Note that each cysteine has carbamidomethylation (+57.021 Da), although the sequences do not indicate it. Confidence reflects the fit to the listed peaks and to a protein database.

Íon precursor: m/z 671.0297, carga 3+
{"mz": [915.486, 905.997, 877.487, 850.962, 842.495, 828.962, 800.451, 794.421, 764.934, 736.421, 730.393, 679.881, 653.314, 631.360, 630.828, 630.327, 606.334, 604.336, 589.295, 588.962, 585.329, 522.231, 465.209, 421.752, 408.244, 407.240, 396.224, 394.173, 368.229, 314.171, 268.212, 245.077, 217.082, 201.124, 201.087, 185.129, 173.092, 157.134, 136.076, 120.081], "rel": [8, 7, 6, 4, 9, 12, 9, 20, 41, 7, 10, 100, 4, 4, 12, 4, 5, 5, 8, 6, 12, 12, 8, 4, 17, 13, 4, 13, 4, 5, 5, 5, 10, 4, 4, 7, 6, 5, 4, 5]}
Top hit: EAGPGAGLPPPRAPALPSEAR, probable, 90%
Mods: none; Calculated mass: 2010.0647 Da; Precursor error: +1.3 ppm; Bond coverage: 8 of 20; Residues the ladder does not order: E1-A2, P10-R21
What each peak is: 157.134: int AL-CO, 173.092: a2, 185.129: int AL, 201.087: b2, 217.082: int SE, 394.173: b5-H2O, 396.224: int PGAGL, 465.209: b6-H2O, 522.231: b7-H2O, 585.329: y18+++, 604.336: y19+++, 631.360: y12++, 679.881: y13++, 736.421: y14++, 764.934: y15++, 800.451: y16++, 828.962: y17++, 877.487: y18++, 905.997: y19++

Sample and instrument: The biological source of the sample is Homo sapiens. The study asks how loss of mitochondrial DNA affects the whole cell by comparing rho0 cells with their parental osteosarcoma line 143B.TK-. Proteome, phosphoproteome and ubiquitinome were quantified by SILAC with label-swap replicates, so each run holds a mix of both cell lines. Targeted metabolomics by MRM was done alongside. Recorded for this sample: material: cells; strain: 143B.TK- and its rho0 derivative (mixed); method: SILAC labelling, Q Exactive; silac mix: rho0 cells versus parental 143B.TK- cells. Cleaved with trypsin. Fragmentation | HCD.